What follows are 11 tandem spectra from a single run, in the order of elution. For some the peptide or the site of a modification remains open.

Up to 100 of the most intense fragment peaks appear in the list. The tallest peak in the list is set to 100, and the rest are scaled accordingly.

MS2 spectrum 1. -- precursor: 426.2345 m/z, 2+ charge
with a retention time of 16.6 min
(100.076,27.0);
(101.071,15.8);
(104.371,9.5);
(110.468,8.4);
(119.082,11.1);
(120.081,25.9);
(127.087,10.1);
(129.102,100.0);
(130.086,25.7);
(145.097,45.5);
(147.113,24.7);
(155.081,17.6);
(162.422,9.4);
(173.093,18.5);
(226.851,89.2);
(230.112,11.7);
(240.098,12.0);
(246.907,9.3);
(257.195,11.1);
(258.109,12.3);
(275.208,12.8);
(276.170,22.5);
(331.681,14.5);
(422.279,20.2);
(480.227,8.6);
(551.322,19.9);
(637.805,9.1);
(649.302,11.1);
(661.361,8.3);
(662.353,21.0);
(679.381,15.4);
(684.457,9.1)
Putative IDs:
1. ATQEFKK: 99%
Peak assignments:
mz,ion
101.07,imm(Q)
120.08,imm(F)
129.10,y_1-H2O
130.09,y_1-NH3
145.10,a_2
147.11,y_1
155.08,b_2-H2O
173.09,b_2
240.10,internal QE-H2O
258.11,internal QE
275.21,y_2
276.17,internal FK
331.68,y_5-NH3²⁺
422.28,y_3
551.32,y_4
662.35,y_5-NH3
679.38,y_5

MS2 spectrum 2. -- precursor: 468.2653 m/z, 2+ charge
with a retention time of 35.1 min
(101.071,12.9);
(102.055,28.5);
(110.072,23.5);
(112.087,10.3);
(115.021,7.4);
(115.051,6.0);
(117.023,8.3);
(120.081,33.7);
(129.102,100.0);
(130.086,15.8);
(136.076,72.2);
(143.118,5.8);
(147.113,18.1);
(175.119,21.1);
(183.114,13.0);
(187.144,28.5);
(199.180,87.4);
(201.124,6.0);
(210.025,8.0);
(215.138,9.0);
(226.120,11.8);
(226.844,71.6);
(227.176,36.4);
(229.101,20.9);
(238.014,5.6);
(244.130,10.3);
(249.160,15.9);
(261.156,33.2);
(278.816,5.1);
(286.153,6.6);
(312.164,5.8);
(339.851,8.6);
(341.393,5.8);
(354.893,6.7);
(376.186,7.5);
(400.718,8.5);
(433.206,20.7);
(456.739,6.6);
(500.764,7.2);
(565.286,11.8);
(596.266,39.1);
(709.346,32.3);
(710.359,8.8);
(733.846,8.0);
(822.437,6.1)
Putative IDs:
1. ILIYGN(deam)NK: 95%
Peak assignments:
mz,ion
129.10,y_1-H2O
130.09,y_1-NH3
136.08,imm(Y)
147.11,y_1
199.18,a_2
227.18,b_2
244.13,y_2-NH3
261.16,y_2
376.19,y_3
433.21,y_4
596.27,y_5
709.35,y_6
822.44,y_7

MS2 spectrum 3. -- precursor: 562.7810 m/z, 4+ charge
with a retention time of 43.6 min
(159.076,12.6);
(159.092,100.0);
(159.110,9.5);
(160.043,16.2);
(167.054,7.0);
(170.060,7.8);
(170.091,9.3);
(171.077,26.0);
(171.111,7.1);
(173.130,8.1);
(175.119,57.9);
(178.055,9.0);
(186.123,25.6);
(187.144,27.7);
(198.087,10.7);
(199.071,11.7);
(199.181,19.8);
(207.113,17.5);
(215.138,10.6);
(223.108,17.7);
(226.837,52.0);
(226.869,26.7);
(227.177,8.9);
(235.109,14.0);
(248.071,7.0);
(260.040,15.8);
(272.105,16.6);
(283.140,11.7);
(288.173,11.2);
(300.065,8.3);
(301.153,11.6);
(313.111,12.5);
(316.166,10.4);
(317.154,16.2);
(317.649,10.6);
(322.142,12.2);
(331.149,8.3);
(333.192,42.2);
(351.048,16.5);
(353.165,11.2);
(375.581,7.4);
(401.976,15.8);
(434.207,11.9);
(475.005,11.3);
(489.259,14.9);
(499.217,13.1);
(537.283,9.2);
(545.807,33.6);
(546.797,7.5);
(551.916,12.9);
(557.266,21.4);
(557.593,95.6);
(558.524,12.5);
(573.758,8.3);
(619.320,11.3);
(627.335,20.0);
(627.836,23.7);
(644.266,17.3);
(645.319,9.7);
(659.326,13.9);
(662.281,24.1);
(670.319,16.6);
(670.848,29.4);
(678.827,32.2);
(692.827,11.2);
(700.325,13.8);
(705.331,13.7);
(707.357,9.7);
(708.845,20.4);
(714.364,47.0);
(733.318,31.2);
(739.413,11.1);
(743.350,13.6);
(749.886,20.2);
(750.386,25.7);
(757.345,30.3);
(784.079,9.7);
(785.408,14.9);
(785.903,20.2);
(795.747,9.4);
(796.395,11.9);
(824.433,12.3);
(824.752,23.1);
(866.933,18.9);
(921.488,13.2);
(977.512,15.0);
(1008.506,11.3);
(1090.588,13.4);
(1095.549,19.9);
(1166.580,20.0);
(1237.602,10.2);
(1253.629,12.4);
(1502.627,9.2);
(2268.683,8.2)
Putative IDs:
1. QSN(deam)GKYAASSYLTRTSAQWK: 90%
Peak assignments:
mz,ion
159.09,imm(W)
198.09,b_2-H2O
199.07,b_2-NH3
301.15,y_5-H2O²⁺
313.11,b_3-H2O
316.17,y_2-NH3
331.15,b_6-H2O²⁺
333.19,y_2
489.26,y_8²⁺
499.22,b_5-NH3
537.28,y_9-NH3²⁺
545.81,y_9²⁺
558.52,parent-NH3⁴⁺
619.32,y_5
627.34,y_10²⁺
627.84,y_10²⁺ isotope
662.28,b_6-NH3
670.85,y_11²⁺
707.36,y_19³⁺
714.36,y_12²⁺
733.32,b_7-NH3
749.89,y_13²⁺
750.39,y_13²⁺ isotope
785.41,y_14²⁺
785.90,y_14²⁺ isotope
866.93,y_15²⁺
977.51,y_8
1008.51,y_18-NH3²⁺
1090.59,y_9

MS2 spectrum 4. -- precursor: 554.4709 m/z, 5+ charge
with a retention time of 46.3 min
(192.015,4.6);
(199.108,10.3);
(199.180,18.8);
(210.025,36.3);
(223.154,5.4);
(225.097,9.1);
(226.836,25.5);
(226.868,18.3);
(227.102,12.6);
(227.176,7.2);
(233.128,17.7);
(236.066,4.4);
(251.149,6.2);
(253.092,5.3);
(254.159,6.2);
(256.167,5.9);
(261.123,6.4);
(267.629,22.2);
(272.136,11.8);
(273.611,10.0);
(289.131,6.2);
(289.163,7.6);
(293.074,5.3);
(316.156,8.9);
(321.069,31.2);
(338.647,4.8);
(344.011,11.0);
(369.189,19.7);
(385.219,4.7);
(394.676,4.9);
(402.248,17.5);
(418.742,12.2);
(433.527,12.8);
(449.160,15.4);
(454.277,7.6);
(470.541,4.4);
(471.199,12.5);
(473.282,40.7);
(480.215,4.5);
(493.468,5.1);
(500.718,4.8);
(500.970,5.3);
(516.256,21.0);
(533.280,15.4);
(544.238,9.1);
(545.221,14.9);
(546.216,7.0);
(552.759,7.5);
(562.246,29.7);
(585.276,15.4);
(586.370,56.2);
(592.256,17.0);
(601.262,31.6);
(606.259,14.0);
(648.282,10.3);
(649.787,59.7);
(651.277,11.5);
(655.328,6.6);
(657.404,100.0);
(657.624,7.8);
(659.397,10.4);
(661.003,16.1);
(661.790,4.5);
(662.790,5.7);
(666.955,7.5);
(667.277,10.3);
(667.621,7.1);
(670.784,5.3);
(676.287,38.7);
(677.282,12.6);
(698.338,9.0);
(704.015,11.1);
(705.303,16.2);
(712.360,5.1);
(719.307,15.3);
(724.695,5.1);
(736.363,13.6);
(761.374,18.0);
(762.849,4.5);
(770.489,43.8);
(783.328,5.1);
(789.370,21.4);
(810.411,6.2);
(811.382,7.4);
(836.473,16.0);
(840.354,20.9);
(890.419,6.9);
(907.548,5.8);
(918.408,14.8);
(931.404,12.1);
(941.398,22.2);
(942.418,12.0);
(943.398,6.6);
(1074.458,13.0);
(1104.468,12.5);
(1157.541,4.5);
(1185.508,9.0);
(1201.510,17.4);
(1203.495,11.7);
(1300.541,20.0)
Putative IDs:
1. C(cam)C(cam)KLPESERLPC(cam)SEN(deam)HLALALNR: 85%
Peak assignments:
mz,ion
256.17,internal ALA
272.14,y_2-NH3
289.16,y_2
293.07,a_2
321.07,b_2
385.22,y_3-NH3
394.68,b_6²⁺
402.25,y_3
449.16,b_3
454.28,y_8²⁺
473.28,y_4
544.24,b_4-H2O
545.22,b_4-NH3
562.25,b_4
586.37,y_5
657.40,y_6
661.00,y_17³⁺
666.96,b_16³⁺
704.02,y_18³⁺
712.36,internal PESERL
736.36,y_19³⁺
770.49,y_7
907.55,y_8
931.40,b_15²⁺

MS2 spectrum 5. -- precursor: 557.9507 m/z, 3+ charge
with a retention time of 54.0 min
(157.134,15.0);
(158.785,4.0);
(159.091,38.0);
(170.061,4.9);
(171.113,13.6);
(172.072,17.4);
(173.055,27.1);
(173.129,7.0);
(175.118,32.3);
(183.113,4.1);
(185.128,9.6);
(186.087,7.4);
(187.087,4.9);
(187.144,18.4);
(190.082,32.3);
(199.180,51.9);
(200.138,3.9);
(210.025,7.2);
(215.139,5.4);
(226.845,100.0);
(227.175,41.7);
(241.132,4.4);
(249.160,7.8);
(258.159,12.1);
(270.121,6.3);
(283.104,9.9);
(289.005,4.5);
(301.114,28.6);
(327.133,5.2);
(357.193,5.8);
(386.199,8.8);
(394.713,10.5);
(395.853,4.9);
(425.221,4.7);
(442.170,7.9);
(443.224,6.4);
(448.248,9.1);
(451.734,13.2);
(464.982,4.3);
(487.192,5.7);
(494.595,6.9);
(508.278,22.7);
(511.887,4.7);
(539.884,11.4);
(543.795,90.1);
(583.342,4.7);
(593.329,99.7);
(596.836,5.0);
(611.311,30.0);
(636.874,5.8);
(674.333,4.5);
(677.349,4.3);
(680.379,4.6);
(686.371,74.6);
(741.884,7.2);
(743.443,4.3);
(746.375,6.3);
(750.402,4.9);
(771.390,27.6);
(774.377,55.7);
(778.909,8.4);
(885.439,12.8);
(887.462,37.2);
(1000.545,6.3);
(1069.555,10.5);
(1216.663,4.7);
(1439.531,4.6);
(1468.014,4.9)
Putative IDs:
1. N(deam)GQWVALNPSRIC(cam)R: 99%
Peak assignments:
mz,ion
157.13,internal AL-CO
159.09,imm(W)
171.11,internal VA
173.06,b_2
175.12,y_1
185.13,internal AL
186.09,internal GQ
283.10,b_3-H2O
301.11,b_3
357.19,internal WVA
386.20,y_6-NH3²⁺
394.71,y_6²⁺
443.22,y_7-NH3²⁺
451.73,y_7²⁺
487.19,b_4
508.28,y_8²⁺
543.80,y_9²⁺
593.33,y_10²⁺
674.33,y_5-NH3
686.37,y_11²⁺
741.88,y_12-NH3²⁺
750.40,y_12²⁺
771.39,y_6-NH3
778.91,y_13²⁺
885.44,y_7-NH3
1069.56,y_9-NH3

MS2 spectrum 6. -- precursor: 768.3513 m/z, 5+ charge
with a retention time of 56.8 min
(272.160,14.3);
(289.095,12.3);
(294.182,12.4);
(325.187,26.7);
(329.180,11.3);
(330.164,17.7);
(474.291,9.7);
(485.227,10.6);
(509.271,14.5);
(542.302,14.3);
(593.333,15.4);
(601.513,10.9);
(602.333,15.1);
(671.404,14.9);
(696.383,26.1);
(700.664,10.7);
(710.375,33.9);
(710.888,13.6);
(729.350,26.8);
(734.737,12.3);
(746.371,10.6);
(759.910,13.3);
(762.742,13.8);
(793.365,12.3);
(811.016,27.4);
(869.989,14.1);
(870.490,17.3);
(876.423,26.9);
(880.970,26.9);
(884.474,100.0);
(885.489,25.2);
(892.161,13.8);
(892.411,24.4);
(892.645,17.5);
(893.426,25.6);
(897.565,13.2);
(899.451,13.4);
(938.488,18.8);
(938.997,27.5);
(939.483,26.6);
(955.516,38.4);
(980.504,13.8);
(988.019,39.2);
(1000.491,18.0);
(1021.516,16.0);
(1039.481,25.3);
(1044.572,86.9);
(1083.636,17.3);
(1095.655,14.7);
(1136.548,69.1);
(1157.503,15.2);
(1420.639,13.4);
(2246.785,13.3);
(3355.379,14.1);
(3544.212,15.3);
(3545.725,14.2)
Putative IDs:
1. TAVPNLC(cam)QLC(cam)VGKGTDKC(cam)AC(cam)SNHEPYFGYSGAFK isolated at M+1: 50%
Peak assignments:
mz,ion
272.16,b_3
294.18,y_2
509.27,y_5
729.35,y_7
793.37,y_14-H2O²⁺
876.42,y_8
980.50,b_9-NH3
1039.48,y_9
1136.55,y_10
1420.64,y_25²⁺

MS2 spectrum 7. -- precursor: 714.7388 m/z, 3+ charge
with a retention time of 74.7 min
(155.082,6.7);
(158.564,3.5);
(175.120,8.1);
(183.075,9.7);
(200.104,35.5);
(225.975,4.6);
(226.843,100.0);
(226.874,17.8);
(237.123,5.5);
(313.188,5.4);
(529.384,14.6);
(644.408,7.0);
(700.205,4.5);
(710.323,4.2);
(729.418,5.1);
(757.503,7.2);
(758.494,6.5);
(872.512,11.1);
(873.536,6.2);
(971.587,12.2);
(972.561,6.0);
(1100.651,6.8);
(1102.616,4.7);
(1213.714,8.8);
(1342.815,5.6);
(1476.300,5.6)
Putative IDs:
1. AQLIDMKQLEVDIDIKIR isolated at M+1: 99%
Peak assignments:
mz,ion
175.12,y_1
183.08,b_2-NH3
200.10,b_2
313.19,b_3
529.38,y_4
644.41,y_5
757.50,y_6
872.51,y_7
971.59,y_8
1100.65,y_9
1213.71,y_10

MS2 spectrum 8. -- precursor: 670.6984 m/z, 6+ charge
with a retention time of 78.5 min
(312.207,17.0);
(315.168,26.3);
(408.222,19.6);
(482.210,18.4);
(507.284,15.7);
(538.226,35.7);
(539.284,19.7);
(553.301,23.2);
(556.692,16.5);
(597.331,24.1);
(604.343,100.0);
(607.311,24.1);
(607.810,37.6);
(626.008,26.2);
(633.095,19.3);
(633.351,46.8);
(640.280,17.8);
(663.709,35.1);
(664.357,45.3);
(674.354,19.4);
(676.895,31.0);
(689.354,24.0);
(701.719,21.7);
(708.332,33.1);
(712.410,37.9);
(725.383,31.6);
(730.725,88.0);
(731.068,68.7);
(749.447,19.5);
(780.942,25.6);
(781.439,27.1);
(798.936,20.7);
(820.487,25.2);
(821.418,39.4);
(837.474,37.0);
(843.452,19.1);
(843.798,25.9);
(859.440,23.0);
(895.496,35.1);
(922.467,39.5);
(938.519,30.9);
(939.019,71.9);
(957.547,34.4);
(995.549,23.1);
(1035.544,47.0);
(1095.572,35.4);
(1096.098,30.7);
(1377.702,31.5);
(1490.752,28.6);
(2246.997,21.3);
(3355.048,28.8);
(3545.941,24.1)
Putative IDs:
1. VGDALTLAVGHLDDLPGALSNLSDLHAHKLRVDPVNFK isolated at M+1: 90%
Peak assignments:
mz,ion
315.17,internal LSN
408.22,y_3
507.28,y_4
539.28,b_6-H2O
604.34,y_5
626.01,y_16³⁺
663.71,y_17³⁺
676.90,y_11²⁺
689.35,b_14²⁺
701.72,y_18³⁺
712.41,y_12²⁺
730.73,y_19³⁺
780.94,y_13²⁺
781.44,y_13²⁺ isotope
837.47,y_14²⁺
843.45,y_23³⁺
938.52,y_16²⁺
939.02,y_16²⁺ isotope
995.55,y_27³⁺
1095.57,y_19²⁺
1377.70,b_14
3545.94,y_33-NH3

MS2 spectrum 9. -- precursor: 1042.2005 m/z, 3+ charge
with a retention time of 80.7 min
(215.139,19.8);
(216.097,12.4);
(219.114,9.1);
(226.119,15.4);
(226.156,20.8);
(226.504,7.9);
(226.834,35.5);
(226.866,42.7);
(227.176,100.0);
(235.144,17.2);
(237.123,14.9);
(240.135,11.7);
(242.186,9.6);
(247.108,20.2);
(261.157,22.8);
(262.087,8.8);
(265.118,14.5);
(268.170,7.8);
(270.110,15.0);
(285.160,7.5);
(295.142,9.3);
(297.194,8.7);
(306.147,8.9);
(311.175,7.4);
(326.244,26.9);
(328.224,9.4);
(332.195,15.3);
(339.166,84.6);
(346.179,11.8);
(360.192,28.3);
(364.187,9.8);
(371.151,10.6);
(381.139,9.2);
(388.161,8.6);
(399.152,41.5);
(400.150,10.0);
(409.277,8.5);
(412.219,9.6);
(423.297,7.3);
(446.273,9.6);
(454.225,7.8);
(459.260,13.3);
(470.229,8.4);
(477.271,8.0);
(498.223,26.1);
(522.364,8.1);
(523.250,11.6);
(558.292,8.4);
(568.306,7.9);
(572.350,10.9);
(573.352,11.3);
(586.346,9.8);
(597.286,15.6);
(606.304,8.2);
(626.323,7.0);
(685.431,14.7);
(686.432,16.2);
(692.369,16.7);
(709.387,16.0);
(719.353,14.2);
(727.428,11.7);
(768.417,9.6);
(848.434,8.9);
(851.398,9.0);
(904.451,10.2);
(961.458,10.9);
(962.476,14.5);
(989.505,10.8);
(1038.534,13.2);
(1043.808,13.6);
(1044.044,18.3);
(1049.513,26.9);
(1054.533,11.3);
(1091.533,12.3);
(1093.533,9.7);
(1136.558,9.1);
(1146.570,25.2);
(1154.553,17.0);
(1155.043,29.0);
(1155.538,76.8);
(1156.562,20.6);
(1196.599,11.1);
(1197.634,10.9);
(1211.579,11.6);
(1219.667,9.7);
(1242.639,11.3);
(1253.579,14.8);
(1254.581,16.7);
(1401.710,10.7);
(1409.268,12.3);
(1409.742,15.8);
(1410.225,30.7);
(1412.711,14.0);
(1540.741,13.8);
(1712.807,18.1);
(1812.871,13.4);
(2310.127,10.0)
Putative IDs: unknown

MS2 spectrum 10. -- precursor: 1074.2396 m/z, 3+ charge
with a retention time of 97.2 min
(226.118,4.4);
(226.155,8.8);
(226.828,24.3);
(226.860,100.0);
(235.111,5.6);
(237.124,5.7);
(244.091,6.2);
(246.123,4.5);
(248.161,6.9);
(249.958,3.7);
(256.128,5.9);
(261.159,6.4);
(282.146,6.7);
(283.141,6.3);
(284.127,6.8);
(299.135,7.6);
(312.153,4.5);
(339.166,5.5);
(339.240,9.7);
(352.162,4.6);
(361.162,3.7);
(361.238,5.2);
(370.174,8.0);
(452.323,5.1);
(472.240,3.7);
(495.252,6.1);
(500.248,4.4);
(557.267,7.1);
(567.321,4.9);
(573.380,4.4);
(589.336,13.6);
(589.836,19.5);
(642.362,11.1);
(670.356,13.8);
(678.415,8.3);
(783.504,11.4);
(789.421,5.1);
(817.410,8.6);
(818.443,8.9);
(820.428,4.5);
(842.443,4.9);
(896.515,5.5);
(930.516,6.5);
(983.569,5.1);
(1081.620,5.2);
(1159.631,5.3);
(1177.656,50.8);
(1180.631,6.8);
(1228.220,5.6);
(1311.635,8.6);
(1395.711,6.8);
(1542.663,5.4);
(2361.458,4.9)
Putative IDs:
1. NVSSMC(cam)SPNSPVPIKIFAIPPSFAGIFLTK isolated at M+1: 60%
Peak assignments:
mz,ion
248.16,y_2
282.15,internal PPS
283.14,b_3-H2O
284.13,b_3-NH3
299.14,internal SPN
339.24,internal PIK
361.24,y_3
370.17,b_4-H2O
452.32,internal PIKI
495.25,internal PNSPV
500.25,internal PPSFA
557.27,internal PPSFAG
589.34,y_11²⁺
589.84,y_11²⁺ isotope
678.42,y_6
896.52,y_8
983.57,y_9
1159.63,y_11-H2O
1177.66,y_11

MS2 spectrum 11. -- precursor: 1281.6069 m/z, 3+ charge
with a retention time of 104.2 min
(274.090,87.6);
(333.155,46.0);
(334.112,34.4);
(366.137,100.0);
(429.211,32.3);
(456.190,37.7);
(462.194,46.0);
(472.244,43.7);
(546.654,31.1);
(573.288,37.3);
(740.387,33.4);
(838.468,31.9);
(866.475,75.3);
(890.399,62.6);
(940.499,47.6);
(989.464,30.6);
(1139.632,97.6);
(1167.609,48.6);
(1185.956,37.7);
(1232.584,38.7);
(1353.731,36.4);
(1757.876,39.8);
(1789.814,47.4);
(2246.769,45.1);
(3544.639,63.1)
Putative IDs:
1. QGFEPPSFVGWFLGWDDSYWSVDPLDRALAELAA isolated at M+1: 60%
Peak assignments:
mz,ion
333.16,b_3
429.21,internal PPSF
462.19,b_4
890.40,b_8
989.46,b_9
1139.63,y_11
1232.58,b_11
1353.73,y_13

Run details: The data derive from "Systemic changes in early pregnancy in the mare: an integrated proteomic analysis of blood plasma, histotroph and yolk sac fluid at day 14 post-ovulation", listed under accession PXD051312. Sampled organism(s): Equus caballus. The study examines systemic proteome changes in early equine pregnancy by comparing blood plasma from pregnant and non-pregnant Thoroughbred mares at day 14 after ovulation. Plasma results were aligned with proteomes of uterine fluid (histotroph) and conceptus yolk sac fluid from 14-day pregnant mares. Sample details: health: non-pregnant; time: day 14 post-ovulation. Protein digestion was performed with trypsin. These are HCD spectra.